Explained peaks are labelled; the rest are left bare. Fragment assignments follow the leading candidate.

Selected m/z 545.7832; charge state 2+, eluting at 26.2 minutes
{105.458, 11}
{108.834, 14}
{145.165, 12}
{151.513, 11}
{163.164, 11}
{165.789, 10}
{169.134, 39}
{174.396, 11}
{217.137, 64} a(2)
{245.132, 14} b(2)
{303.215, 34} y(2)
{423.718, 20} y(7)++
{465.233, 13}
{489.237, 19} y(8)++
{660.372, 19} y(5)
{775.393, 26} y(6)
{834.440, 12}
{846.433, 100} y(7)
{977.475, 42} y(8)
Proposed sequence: IMADIEDKR
Probability correct: 0.99
Modifications: none
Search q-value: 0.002
Source protein: Carbon monoxide dehydrogenase (cooS, A0A4P9CC47)
Position in protein: 618-626
Neutral mass: 1089.552 Da
Residues whose order the peaks leave open: I5-D7, K8-R9

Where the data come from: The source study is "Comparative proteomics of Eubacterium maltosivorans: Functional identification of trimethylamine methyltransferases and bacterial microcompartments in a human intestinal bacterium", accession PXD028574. Taxon: Eubacterium maltosivorans. Recorded for this sample: material: cells; medium: basal medium with 2.5 g/L peptone and 2.5 g/L yeast extract; treatment: betaine; dose: 20 mM; time: late exponential phase. Peptides were generated by digestion with trypsin. Fragmentation by HCD; spectra measured on Orbitrap Exploris 480.